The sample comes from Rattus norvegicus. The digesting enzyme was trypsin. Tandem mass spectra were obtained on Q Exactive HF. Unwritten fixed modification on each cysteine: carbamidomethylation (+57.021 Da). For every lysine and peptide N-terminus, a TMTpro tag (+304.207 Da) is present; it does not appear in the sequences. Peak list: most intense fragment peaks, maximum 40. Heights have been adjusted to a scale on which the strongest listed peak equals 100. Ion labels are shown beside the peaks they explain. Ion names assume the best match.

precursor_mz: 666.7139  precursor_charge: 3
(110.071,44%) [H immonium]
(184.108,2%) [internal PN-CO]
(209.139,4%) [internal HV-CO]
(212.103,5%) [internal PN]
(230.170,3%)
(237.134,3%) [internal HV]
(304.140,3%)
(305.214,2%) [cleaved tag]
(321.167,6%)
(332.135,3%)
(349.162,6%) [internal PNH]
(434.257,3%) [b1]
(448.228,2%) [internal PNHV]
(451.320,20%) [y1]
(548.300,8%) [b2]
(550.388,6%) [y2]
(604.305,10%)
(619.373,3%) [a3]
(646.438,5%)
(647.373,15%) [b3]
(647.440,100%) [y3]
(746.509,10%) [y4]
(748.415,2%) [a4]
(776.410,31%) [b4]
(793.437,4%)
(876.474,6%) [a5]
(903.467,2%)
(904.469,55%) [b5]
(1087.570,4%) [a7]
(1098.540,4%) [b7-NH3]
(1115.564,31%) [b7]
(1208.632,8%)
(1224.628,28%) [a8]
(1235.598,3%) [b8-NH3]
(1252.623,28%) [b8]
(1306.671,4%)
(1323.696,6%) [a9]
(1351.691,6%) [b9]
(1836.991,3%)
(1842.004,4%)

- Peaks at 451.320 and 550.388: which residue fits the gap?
  gap=99.068; residue=valine (V); residue mass=99.068

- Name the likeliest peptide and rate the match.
  1) ENVEQPNHVPVK, probability 99%

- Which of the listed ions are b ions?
  b1, b2, b3, b4, b5, b7, b8 and b9.

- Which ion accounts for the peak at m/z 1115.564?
  The m/z 1115.564 peak is b7, meaning the first 7 residues (ENVEQPN), charge 1+.

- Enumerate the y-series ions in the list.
  y1, y2, y3 and y4.